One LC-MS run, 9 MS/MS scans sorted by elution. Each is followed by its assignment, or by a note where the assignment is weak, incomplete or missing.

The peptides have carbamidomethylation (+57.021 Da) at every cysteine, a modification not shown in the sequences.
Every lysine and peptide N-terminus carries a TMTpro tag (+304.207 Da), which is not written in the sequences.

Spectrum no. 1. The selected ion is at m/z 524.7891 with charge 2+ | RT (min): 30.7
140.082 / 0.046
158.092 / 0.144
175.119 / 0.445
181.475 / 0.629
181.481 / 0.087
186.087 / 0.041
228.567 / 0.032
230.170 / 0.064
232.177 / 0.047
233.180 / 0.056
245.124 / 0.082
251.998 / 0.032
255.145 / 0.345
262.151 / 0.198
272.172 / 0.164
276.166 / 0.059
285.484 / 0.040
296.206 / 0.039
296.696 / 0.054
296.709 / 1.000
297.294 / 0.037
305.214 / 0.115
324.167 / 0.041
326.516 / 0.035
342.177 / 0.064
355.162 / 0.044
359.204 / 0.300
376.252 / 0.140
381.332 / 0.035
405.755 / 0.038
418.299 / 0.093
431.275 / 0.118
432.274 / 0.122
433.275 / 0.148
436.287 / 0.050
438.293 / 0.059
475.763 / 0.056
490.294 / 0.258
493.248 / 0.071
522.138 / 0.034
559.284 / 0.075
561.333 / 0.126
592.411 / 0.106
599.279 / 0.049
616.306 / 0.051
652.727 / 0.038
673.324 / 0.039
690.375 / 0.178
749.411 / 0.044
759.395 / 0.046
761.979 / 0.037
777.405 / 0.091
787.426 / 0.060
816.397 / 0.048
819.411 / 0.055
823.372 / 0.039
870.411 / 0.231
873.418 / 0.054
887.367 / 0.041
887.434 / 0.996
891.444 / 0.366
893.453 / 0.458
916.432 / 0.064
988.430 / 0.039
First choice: ANAESPR
Confidence: 90%
Mods: only the fixed ones
Matched intensity: 29%
Backbone bonds with an ion: 6 of 6
Peak annotations: y1-NH3 (158.09), y1 (175.12), y2-NH3 (255.15), y2 (272.17), whole tag (305.21), y3-NH3 (342.18), y3 (359.20), b1 (376.25), b2 (490.29), y5 (559.28), b3 (561.33), y6 (673.32), b4 (690.38), a5 (749.41), b5-H2O (759.40), b5 (777.41)

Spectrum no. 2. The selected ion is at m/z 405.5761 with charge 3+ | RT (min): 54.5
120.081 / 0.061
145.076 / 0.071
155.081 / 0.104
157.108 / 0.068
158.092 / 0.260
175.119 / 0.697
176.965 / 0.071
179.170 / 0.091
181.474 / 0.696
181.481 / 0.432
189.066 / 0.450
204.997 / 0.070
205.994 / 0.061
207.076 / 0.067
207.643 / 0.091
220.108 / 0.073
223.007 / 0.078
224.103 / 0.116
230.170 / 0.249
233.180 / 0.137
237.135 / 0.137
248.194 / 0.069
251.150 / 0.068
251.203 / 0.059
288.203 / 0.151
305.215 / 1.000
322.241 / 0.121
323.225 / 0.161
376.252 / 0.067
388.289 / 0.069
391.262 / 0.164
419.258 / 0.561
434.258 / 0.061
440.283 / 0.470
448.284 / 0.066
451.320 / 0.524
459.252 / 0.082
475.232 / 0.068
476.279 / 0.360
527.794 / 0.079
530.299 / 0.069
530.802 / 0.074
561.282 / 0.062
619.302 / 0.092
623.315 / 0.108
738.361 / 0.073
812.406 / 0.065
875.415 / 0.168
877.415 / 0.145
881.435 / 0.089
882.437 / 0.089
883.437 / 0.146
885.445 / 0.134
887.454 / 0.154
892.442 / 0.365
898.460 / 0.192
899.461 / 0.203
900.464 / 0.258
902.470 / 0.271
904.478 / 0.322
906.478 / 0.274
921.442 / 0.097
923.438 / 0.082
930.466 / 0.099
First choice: no peptide assigned

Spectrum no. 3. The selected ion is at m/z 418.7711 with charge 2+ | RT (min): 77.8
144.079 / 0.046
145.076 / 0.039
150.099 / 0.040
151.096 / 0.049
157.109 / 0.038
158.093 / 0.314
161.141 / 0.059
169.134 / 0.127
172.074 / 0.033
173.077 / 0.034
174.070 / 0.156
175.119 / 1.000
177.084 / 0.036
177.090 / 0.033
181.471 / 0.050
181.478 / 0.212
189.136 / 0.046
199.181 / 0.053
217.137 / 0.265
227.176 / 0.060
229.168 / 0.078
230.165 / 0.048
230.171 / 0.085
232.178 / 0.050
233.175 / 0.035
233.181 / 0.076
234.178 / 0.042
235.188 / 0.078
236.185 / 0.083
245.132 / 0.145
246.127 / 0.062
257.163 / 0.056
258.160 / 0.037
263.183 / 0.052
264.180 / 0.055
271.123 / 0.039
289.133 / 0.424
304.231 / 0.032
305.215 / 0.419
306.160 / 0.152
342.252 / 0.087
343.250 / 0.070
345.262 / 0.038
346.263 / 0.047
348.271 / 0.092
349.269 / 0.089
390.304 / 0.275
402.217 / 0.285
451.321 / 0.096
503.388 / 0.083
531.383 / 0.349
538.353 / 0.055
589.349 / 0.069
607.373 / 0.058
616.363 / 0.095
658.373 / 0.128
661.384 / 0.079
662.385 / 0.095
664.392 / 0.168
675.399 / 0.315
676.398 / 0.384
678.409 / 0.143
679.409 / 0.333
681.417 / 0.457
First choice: no confident match

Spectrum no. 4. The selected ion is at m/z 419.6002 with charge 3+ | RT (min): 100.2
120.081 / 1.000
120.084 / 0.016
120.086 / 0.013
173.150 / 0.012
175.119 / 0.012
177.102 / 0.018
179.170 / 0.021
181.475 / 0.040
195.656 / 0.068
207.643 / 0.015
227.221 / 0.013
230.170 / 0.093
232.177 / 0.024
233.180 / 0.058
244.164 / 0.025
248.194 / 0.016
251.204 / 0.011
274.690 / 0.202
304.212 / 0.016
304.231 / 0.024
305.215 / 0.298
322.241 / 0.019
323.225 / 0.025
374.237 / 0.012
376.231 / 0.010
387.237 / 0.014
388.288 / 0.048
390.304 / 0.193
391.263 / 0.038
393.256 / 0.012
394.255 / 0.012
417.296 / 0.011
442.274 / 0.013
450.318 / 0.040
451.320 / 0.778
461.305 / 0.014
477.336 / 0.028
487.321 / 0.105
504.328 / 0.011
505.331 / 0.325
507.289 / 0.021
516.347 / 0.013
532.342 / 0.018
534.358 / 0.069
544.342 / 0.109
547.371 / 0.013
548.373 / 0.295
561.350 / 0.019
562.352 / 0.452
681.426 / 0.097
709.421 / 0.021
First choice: unassigned

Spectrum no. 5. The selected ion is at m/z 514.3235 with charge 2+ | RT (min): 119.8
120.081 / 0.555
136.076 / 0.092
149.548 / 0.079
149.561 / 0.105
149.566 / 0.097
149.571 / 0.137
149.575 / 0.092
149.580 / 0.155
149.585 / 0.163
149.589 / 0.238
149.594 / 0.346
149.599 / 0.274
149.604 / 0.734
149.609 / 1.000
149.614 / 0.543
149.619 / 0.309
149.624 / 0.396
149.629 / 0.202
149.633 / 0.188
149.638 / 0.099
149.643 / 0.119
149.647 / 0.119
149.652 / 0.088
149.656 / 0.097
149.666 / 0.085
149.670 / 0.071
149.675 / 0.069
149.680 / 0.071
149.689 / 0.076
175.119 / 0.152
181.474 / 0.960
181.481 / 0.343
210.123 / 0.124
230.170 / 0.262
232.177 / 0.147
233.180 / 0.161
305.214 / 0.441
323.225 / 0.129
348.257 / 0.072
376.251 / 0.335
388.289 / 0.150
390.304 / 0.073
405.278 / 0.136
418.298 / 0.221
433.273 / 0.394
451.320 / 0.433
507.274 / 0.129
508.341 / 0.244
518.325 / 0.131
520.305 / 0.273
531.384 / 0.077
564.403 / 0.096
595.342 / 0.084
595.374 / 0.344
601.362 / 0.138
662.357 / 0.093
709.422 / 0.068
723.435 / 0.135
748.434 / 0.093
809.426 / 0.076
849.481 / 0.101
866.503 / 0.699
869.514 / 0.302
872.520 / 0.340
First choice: unknown

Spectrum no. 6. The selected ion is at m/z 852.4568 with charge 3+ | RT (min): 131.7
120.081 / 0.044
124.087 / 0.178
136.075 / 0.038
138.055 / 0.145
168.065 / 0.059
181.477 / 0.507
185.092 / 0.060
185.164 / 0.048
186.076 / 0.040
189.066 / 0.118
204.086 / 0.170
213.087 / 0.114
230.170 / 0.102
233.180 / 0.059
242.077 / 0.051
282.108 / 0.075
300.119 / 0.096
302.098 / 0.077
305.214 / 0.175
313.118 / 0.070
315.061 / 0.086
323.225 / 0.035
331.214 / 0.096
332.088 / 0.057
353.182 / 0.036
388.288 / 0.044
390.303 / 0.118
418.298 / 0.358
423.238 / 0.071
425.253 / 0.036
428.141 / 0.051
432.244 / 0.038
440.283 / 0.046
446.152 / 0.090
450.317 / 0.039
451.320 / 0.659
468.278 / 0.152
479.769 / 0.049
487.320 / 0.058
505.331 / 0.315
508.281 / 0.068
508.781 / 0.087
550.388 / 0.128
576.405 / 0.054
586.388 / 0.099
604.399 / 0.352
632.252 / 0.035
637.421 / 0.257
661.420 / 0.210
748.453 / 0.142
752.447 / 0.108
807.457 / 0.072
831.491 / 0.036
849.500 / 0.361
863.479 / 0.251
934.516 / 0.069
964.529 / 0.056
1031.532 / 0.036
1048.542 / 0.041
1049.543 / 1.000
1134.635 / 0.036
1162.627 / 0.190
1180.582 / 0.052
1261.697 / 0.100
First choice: unidentified

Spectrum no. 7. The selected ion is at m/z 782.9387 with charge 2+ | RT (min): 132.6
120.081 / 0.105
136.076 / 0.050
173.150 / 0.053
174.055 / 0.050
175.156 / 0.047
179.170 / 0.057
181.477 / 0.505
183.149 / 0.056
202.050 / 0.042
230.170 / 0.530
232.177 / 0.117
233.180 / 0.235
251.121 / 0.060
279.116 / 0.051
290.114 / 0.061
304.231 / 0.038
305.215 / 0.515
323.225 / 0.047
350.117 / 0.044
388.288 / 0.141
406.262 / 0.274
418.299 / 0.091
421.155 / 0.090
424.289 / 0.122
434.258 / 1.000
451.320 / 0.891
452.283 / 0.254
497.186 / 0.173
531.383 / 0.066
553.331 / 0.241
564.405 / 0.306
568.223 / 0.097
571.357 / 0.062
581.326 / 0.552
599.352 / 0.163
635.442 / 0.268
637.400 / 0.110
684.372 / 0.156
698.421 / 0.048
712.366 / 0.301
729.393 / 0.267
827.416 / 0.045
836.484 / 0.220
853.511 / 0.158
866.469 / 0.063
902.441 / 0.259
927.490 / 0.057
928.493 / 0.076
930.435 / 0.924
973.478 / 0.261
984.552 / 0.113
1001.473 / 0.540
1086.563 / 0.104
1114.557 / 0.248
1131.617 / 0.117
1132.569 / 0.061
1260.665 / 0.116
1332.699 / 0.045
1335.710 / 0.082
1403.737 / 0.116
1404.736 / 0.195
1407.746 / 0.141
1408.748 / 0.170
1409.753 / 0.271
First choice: EFLM[+15.9949]CLK
Confidence: 30%
Next best: anything else, probability 70%
Peak annotations: immonium F (120.08), whole tag (305.22), a1 (406.26), internal LM[+15.9949]C (421.16), b1 (434.26), y1 (451.32), a2 (553.33), y2 (564.41), internal FLM[+15.9949]C (568.22), b2 (581.33), a5 (973.48), y5 (984.55), b5 (1001.47), a6 (1086.56), b6 (1114.56), y6 (1131.62)

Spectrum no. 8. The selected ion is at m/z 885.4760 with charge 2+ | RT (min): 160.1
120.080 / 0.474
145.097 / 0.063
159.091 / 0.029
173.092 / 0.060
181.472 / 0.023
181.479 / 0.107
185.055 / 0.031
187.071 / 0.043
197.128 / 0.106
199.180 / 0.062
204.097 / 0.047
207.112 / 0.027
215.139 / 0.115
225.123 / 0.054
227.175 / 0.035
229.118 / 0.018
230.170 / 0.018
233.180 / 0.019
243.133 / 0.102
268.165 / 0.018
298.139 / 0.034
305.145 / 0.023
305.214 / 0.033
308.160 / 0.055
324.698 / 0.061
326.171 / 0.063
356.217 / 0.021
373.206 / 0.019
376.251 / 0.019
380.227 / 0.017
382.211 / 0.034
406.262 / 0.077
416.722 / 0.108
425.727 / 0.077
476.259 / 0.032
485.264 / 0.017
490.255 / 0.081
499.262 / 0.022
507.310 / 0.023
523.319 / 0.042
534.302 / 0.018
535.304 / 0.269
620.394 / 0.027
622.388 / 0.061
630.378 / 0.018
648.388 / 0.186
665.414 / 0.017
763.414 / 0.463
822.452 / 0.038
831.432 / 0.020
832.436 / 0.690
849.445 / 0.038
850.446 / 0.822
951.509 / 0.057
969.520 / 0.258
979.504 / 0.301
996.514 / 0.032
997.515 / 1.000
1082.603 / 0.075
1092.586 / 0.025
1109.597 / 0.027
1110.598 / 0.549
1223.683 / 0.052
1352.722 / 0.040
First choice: unknown

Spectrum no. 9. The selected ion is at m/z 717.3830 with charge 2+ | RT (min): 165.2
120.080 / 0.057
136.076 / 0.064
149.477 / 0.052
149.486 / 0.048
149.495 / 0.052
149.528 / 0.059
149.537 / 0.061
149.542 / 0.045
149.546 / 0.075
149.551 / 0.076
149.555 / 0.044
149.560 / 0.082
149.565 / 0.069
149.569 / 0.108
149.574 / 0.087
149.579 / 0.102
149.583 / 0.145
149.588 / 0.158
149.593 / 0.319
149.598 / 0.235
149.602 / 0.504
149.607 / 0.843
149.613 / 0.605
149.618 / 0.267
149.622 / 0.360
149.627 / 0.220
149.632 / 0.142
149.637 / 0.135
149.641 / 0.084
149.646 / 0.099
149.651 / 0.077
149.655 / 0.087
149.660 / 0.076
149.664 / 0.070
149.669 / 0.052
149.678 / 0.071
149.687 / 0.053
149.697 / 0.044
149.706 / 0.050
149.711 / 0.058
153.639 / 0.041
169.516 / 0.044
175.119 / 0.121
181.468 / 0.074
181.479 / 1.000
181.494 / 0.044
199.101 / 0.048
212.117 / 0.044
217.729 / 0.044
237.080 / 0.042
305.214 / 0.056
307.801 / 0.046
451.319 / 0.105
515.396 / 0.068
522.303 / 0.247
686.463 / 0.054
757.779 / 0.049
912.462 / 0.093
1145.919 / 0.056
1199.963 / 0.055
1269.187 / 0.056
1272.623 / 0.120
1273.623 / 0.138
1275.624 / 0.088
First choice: no confident match

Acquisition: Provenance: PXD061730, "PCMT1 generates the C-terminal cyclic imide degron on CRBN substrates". The study's record names Homo sapiens and Mus musculus. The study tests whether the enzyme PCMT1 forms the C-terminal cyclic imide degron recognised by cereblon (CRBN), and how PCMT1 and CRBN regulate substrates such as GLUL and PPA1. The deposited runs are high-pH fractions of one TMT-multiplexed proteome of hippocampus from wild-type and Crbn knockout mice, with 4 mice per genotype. Conditions of this sample: run type: fraction series; material: hippocampus; tmt channels: wild type and Crbn knockout mice (4 each); fraction: 7. Protein digestion was performed with trypsin. The fragmentation method was HCD, and the measurements were made on Orbitrap Eclipse.